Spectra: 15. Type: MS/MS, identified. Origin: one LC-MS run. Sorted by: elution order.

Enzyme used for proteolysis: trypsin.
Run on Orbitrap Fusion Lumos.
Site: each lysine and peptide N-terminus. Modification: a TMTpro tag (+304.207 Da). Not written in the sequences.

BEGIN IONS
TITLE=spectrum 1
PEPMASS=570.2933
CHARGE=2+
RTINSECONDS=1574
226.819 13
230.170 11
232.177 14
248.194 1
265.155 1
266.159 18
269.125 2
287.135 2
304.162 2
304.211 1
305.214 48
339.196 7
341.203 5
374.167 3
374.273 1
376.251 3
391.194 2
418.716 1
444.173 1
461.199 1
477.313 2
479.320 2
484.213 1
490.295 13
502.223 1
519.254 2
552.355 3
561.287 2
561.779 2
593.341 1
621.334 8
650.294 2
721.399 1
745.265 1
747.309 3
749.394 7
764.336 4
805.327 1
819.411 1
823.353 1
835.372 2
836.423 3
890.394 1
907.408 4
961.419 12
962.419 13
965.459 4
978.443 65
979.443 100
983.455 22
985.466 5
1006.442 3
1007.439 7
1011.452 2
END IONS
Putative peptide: ANMQSER (probable, 90%)
Molecular formula: C39[13C]7H79N13[15N]2O16S; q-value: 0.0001; Neutral mass: 1138.572 Da
Peaks accounted for:
m/z 305.214: whole tag
m/z 490.295: b(2)
m/z 621.334: b(3)
m/z 749.394: b(4)
m/z 764.336: y(6)
m/z 836.423: b(5)
m/z 747.309: y(6)-NH3
m/z 374.167: y(3)-NH3
m/z 376.251: b(1)
m/z 287.135: y(2)-NH3
m/z 304.162: y(2)
m/z 650.294: y(5)
m/z 561.779: p-NH3++
m/z 519.254: y(4)
m/z 391.194: y(3)
m/z 561.287: p-H2O++
m/z 593.341: a(3)
m/z 502.223: y(4)-NH3
m/z 721.399: a(4)

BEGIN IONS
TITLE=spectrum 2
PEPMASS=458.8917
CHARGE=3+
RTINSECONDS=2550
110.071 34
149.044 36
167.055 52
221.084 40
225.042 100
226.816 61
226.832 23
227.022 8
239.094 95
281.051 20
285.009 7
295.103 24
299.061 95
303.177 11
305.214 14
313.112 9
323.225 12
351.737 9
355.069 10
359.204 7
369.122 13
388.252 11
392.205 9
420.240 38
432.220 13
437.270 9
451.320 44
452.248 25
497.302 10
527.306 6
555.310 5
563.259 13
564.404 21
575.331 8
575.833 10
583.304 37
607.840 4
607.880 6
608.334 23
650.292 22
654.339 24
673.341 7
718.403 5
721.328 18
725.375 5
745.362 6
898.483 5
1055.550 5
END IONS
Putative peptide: DYAASMEQR (confident, 99%)
Molecular formula: C51[13C]7H92N14[15N]2O20S; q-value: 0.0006; Neutral mass: 1373.653 Da
Peaks accounted for:
m/z 420.240: b(1)
m/z 583.304: b(2)
m/z 654.339: b(3)
m/z 650.292: y(5)
m/z 721.328: y(6)
m/z 305.214: whole tag
m/z 563.259: y(4)
m/z 432.220: y(3)
m/z 303.177: y(2)
m/z 725.375: b(4)
m/z 555.310: a(2)

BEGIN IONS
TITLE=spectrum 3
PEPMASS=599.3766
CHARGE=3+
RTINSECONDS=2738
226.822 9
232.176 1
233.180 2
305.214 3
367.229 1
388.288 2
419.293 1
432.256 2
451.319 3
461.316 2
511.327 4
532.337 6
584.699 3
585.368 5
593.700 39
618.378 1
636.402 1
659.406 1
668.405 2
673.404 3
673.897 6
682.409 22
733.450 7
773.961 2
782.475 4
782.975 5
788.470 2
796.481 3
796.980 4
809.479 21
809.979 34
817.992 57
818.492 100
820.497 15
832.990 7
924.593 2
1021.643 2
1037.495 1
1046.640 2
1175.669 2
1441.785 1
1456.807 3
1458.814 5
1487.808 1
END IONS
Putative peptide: RVVTFRPGQK (probable, 90%)
Molecular formula: C69[13C]14H140N20[15N]4O19; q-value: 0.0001; Neutral mass: 1795.108 Da
Peaks accounted for:
m/z 593.700: p-NH3+++
m/z 733.450: y(4)
m/z 532.337: b(6)++
m/z 673.404: b(9)++
m/z 305.214: whole tag
m/z 451.319: y(1)
m/z 461.316: b(1)
m/z 668.405: y(9)++
m/z 1046.640: b(6)-NH3
m/z 636.402: y(3)
m/z 659.406: y(9)-H2O++
m/z 367.229: y(4)++

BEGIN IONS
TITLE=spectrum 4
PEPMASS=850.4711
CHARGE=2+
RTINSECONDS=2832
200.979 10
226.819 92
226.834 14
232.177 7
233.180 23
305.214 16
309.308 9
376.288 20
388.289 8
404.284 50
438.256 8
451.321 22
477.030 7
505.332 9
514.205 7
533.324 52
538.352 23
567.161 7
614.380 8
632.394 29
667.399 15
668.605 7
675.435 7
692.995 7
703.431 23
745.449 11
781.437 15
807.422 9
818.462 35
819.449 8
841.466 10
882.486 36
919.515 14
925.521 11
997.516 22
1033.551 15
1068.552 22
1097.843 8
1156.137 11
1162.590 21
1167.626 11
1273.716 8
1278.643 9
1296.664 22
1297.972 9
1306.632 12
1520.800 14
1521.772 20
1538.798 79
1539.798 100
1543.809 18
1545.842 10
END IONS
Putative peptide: VEVADTNESK (confident, 99%)
Molecular formula: C60[13C]14H124N14[15N]4O26; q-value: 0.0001; Neutral mass: 1698.928 Da
Peaks accounted for:
m/z 533.324: b(2)
m/z 404.284: b(1)
m/z 882.486: y(5)
m/z 818.462: b(5)
m/z 632.394: b(3)
m/z 538.352: y(2)
m/z 703.431: b(4)
m/z 1296.664: y(9)
m/z 997.516: y(6)
m/z 1068.552: y(7)
m/z 451.321: y(1)
m/z 1162.590: b(8)
m/z 376.288: a(1)
m/z 305.214: whole tag
m/z 1033.551: b(7)
m/z 781.437: y(4)
m/z 667.399: y(3)
m/z 919.515: b(6)
m/z 1167.626: y(8)
m/z 841.466: p-H2O++
m/z 1278.643: y(9)-H2O
m/z 505.332: a(2)
m/z 614.380: b(3)-H2O
m/z 675.435: a(4)

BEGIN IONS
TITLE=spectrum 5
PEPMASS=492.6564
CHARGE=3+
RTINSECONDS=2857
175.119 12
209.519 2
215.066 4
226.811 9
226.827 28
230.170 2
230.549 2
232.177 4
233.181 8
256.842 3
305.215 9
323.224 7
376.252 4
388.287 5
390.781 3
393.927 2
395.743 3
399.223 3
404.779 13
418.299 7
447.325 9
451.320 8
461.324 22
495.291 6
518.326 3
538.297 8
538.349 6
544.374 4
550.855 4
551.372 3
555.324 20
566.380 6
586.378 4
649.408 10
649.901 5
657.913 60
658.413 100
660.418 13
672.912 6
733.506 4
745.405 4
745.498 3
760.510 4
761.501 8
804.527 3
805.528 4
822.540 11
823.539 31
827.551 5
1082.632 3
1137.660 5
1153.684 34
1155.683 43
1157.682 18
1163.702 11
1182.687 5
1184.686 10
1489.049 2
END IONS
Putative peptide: AKLPPVSR (probable, 85%); else none of these (unlikely, 15%)
Molecular formula: C55[13C]14H120N14[15N]4O16; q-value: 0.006; Neutral mass: 1474.947 Da
Peaks accounted for:
m/z 461.324: b(3)++
m/z 555.324: y(5)
m/z 404.779: b(2)++
m/z 175.119: y(1)
m/z 305.215: whole tag
m/z 538.297: y(5)-NH3
m/z 376.252: b(1)
m/z 550.855: y(7)++

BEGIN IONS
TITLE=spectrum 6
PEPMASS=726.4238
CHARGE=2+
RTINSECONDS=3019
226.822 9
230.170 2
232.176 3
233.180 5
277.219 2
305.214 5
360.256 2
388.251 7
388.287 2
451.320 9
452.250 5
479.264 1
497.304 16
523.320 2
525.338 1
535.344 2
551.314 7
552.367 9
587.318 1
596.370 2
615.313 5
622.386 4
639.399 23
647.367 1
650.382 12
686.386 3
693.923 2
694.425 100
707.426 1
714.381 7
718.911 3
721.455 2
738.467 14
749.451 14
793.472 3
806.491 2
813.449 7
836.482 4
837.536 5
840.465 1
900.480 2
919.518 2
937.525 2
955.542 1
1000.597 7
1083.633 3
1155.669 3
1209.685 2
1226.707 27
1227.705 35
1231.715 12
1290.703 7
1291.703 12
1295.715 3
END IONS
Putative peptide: M[Oxidation]YVVSTK (confident, 99%)
Molecular formula: C53[13C]14H112N10[15N]4O18S; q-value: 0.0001; Neutral mass: 1450.833 Da
Peaks accounted for:
m/z 694.425: p-CH4SO++
m/z 639.399: y(3)
m/z 749.451: b(4)-CH4SO
m/z 738.467: y(4)
m/z 650.382: b(3)-CH4SO
m/z 451.320: y(1)
m/z 552.367: y(2)
m/z 714.381: b(3)
m/z 813.449: b(4)
m/z 551.314: b(2)-CH4SO
m/z 1000.597: y(6)
m/z 837.536: y(5)
m/z 452.250: b(1)
m/z 305.214: whole tag
m/z 615.313: b(2)
m/z 836.482: b(5)-CH4SO
m/z 686.386: a(3)
m/z 937.525: b(6)-CH4SO
m/z 900.480: b(5)
m/z 535.344: y(2)-NH3
m/z 587.318: a(2)

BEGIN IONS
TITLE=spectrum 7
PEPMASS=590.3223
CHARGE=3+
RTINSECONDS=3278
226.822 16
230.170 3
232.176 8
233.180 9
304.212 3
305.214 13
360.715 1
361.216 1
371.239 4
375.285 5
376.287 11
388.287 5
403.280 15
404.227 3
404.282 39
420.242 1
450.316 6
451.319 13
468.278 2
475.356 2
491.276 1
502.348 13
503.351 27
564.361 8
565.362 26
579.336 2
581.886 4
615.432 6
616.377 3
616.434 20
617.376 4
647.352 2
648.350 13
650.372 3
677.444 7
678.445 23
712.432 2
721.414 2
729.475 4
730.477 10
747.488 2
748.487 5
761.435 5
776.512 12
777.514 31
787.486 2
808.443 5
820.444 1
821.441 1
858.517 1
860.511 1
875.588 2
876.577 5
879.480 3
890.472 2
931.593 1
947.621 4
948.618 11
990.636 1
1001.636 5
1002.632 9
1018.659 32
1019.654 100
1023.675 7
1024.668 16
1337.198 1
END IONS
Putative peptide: DLDLEASAAAHPVR (probable, 90%)
Molecular formula: C70[13C]7H126N20[15N]2O25; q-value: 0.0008; Neutral mass: 1767.945 Da
Peaks accounted for:
m/z 648.350: b(3)
m/z 305.214: whole tag
m/z 761.435: b(4)
m/z 808.443: y(8)
m/z 371.239: y(3)
m/z 879.480: y(9)
m/z 650.372: y(6)
m/z 579.336: y(5)
m/z 721.414: y(7)
m/z 890.472: b(5)
m/z 420.242: b(1)
m/z 491.276: y(4)-NH3

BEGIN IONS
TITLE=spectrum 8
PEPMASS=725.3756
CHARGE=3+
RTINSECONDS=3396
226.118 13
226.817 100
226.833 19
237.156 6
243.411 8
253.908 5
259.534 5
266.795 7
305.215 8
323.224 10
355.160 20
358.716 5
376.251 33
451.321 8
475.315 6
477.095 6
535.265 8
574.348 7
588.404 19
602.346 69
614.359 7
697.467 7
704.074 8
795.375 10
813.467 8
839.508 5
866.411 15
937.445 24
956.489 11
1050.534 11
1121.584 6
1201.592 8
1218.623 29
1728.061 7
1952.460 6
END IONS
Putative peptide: APEPQEPALAANSQSFGR (probable, 90%)
Molecular formula: C88[13C]7H149N25[15N]2O31; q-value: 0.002; Neutral mass: 2173.105 Da
Peaks accounted for:
m/z 602.346: b(3)
m/z 376.251: b(1)
m/z 1218.623: y(12)
m/z 937.445: y(9)
m/z 355.160: int(EPQ)
m/z 866.411: y(8)
m/z 226.118: int(PQ)
m/z 1050.534: y(10)
m/z 795.375: y(7)
m/z 1201.592: y(12)-NH3
m/z 305.215: whole tag
m/z 574.348: a(3)

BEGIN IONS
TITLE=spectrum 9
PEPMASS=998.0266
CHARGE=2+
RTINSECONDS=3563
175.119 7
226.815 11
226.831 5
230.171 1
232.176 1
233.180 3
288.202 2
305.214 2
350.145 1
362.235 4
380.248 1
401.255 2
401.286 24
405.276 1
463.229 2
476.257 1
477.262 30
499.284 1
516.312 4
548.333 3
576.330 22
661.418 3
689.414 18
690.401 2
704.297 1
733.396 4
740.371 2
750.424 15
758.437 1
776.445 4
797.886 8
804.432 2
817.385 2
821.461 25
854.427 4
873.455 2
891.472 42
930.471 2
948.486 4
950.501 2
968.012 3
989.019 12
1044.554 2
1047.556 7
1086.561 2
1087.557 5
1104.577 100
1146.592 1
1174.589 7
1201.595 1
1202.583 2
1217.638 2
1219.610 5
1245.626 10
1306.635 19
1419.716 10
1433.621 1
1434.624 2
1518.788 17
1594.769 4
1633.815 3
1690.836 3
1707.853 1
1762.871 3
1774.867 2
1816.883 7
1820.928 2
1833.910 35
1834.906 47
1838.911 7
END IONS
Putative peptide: GDVISDGPEAPHDILR (confident, 99%)
Molecular formula: C80[13C]7H140N22[15N]2O29; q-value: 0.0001; Neutral mass: 1994.039 Da
Peaks accounted for:
m/z 1104.577: y(10)
m/z 891.472: b(6)
m/z 477.262: b(2)
m/z 821.461: y(7)
m/z 401.286: y(3)
m/z 576.330: b(3)
m/z 1306.635: y(12)
m/z 689.414: b(4)
m/z 1518.788: y(14)
m/z 750.424: y(6)
m/z 989.019: p-H2O++
m/z 1245.626: b(10)
m/z 1419.716: y(13)
m/z 797.886: b(13)++
m/z 1047.556: y(9)
m/z 175.119: y(1)
m/z 1174.589: b(9)
m/z 1219.610: y(11)
m/z 1087.557: y(10)-NH3
m/z 1594.769: b(13)
m/z 948.486: b(7)
m/z 776.445: b(5)
m/z 362.235: b(1)
m/z 733.396: y(6)-NH3
m/z 854.427: b(14)++
m/z 516.312: y(4)
m/z 1633.815: y(15)
m/z 548.333: a(3)
m/z 661.418: a(4)
m/z 305.214: whole tag
m/z 1820.928: b(15)
m/z 950.501: y(8)
m/z 1202.583: y(11)-NH3
m/z 463.229: int(PHDI)
m/z 873.455: b(6)-H2O
m/z 1217.638: a(10)
m/z 1086.561: y(10)-H2O
m/z 740.371: b(12)++
m/z 288.202: y(2)
m/z 804.432: y(7)-NH3
m/z 1146.592: a(9)
m/z 350.145: int(PHD)
m/z 499.284: y(4)-NH3
m/z 1707.853: b(14)
m/z 758.437: b(5)-H2O
m/z 1201.595: y(11)-H2O

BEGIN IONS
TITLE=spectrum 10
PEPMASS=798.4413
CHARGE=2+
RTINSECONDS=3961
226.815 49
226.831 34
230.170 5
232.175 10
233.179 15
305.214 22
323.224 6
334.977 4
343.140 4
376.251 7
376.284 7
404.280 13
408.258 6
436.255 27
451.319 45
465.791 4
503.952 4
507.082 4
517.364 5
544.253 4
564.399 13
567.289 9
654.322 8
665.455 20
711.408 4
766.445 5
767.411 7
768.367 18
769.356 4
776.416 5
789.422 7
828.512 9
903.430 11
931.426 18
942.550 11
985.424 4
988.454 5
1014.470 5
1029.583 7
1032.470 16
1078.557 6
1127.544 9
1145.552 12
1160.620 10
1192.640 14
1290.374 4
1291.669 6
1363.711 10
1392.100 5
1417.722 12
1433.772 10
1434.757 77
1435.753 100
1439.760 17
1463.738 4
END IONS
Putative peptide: MMSNYTLK (confident, 99%)
Molecular formula: C58[13C]14H120N12[15N]4O19S2; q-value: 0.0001; Neutral mass: 1594.868 Da
Peaks accounted for:
m/z 451.319: y(1)
m/z 436.255: b(1)
m/z 305.214: whole tag
m/z 665.455: y(3)
m/z 768.367: b(4)
m/z 931.426: b(5)
m/z 1032.470: b(6)
m/z 564.399: y(2)
m/z 1145.552: b(7)
m/z 942.550: y(5)
m/z 903.430: a(5)
m/z 1160.620: y(7)
m/z 1127.544: b(7)-H2O
m/z 828.512: y(4)
m/z 567.289: b(2)
m/z 654.322: b(3)
m/z 1029.583: y(6)
m/z 789.422: p-H2O++
m/z 408.258: a(1)
m/z 1014.470: b(6)-H2O

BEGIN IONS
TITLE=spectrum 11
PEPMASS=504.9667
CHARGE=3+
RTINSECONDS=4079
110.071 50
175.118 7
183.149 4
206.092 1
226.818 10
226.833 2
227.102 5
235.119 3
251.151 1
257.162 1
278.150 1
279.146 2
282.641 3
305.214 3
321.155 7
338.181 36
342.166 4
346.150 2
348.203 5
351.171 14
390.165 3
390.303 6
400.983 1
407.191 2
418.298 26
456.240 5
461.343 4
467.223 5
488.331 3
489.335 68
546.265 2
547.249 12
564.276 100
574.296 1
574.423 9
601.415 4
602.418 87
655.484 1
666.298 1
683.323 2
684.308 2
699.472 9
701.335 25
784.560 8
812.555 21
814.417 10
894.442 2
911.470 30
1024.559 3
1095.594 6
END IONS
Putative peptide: LALPLHPEYR (confident, 99%)
Molecular formula: C65[13C]7H114N16[15N]2O17; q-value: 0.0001; Neutral mass: 1511.878 Da
Peaks accounted for:
m/z 564.276: y(4)
m/z 602.418: b(3)
m/z 489.335: b(2)
m/z 110.071: immonium H
m/z 338.181: y(2)
m/z 911.470: y(7)
m/z 418.298: b(1)
m/z 701.335: y(5)
m/z 812.555: b(5)
m/z 351.171: y(5)++
m/z 547.249: y(4)-NH3
m/z 814.417: y(6)
m/z 574.423: a(3)
m/z 699.472: b(4)
m/z 784.560: a(5)
m/z 321.155: y(2)-NH3
m/z 175.118: y(1)
m/z 390.303: a(1)
m/z 1095.594: y(9)
m/z 467.223: y(3)
m/z 456.240: y(7)++
m/z 227.102: int(PE)
m/z 348.203: int(PLH)
m/z 342.166: y(5)-H2O++
m/z 461.343: a(2)
m/z 235.119: int(HP)
m/z 390.165: int(PEY)
m/z 282.641: y(4)++
m/z 305.214: whole tag
m/z 1024.559: y(8)
m/z 684.308: y(5)-NH3
m/z 683.323: y(5)-H2O
m/z 546.265: y(4)-H2O
m/z 894.442: y(7)-NH3
m/z 574.296: int(PLHPE)
m/z 251.151: int(LH)

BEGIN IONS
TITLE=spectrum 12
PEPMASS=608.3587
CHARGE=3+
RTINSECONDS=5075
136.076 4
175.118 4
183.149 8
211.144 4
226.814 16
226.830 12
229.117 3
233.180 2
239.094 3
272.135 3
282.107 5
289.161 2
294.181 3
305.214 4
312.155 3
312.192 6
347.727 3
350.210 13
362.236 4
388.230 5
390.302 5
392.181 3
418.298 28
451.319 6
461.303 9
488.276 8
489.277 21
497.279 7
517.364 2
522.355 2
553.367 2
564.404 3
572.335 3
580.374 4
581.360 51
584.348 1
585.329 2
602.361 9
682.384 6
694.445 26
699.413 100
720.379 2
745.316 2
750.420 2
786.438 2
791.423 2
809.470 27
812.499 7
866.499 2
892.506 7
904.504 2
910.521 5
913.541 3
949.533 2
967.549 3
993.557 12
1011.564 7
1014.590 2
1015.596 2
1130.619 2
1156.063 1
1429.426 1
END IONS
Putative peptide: LYLDTTLPLTVNR (confident, 99%)
Molecular formula: C77[13C]7H140N18[15N]2O24; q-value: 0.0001; Neutral mass: 1822.054 Da
Peaks accounted for:
m/z 699.413: y(6)
m/z 581.360: b(2)
m/z 418.298: b(1)
m/z 809.470: b(4)
m/z 694.445: b(3)
m/z 489.277: y(4)
m/z 350.210: y(6)++
m/z 993.557: b(6)-H2O
m/z 602.361: y(5)
m/z 183.149: int(LP-CO)
m/z 892.506: b(5)-H2O
m/z 812.499: y(7)
m/z 1011.564: b(6)
m/z 682.384: y(6)-NH3
m/z 312.192: int(TLP)
m/z 910.521: b(5)
m/z 388.230: y(3)
m/z 390.302: a(1)
m/z 175.118: y(1)
m/z 211.144: int(LP)
m/z 136.076: immonium Y
m/z 305.214: whole tag
m/z 272.135: y(2)-NH3
m/z 294.181: int(TLP-H2O)
m/z 392.181: int(YLD)
m/z 229.117: int(LD)
m/z 913.541: y(8)
m/z 553.367: a(2)
m/z 289.161: y(2)
m/z 1015.596: y(9) isotope
m/z 1014.590: y(9)
m/z 585.329: y(5)-NH3
m/z 584.348: y(5)-H2O

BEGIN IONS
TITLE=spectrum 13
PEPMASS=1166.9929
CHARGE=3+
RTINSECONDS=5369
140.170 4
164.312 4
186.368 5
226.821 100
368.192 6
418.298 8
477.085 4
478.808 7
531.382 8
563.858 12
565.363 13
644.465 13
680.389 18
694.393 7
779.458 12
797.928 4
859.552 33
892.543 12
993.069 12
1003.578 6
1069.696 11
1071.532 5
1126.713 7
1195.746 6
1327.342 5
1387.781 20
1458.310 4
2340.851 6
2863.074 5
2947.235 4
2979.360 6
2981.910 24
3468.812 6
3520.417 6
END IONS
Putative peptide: LLLTNPLGSTELELNAQPGNVQLVDNK (probable, 90%)
Molecular formula: C142[13C]14H262N36[15N]4O49; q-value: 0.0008; Neutral mass: 3497.957 Da
Peaks accounted for:
m/z 859.552: b(5)
m/z 1387.781: y(10)
m/z 680.389: y(3)
m/z 565.363: y(2)
m/z 644.465: b(3)
m/z 779.458: y(4)
m/z 892.543: y(5)
m/z 1069.696: b(7)
m/z 531.382: b(2)
m/z 418.298: b(1)
m/z 1126.713: b(8)
m/z 694.393: y(10)++
m/z 368.192: int(PGNV)
m/z 1003.578: y(6)-NH3
m/z 1195.746: b(9)-H2O

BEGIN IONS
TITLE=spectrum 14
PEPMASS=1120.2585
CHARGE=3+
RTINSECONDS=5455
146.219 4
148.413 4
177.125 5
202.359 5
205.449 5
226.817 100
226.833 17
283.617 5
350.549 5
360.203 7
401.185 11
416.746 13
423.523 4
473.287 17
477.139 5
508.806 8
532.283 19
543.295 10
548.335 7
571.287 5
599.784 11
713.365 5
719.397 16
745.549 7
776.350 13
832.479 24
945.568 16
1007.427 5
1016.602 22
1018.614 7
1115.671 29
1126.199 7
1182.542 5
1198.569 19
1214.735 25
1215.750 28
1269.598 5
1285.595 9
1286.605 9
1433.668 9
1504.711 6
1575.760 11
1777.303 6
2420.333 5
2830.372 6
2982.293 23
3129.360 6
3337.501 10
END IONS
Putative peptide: SGVGGGILAVVPGVM[Oxidation]GIAAFSPPLDEDGNSVR (probable, 90%)
Molecular formula: C141[13C]7H241N37[15N]2O47S; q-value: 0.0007; Neutral mass: 3357.754 Da
Peaks accounted for:
m/z 1115.671: b(10)
m/z 1214.735: b(11)
m/z 832.479: b(7)
m/z 1016.602: b(9)
m/z 532.283: y(5)
m/z 1198.569: y(11)
m/z 945.568: b(8)
m/z 719.397: b(6)
m/z 776.350: y(7)
m/z 599.784: y(11)++
m/z 401.185: int(PGVM[Oxidation])
m/z 1286.605: y(12) isotope
m/z 1285.595: y(12)
m/z 548.335: b(3)
m/z 571.287: int(PGVM[Oxidation]GI)

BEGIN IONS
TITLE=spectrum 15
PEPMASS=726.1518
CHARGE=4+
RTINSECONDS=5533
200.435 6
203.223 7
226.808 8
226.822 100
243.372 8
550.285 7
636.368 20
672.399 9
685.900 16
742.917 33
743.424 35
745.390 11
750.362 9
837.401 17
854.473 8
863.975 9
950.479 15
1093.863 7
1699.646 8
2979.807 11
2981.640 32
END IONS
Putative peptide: YAGQDKVNPGSIILSAEMMLR (probable, 90%)
Molecular formula: C115[13C]14H215N29[15N]4O37S2; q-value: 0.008; Neutral mass: 2900.578 Da
Peaks accounted for:
m/z 743.424: b(8)++ isotope
m/z 742.917: b(8)++
m/z 636.368: b(6)++
m/z 837.401: y(7)
m/z 685.900: b(7)++
m/z 950.479: y(8)
m/z 750.362: y(6)
m/z 854.473: b(11)-H2O++
m/z 550.285: y(4)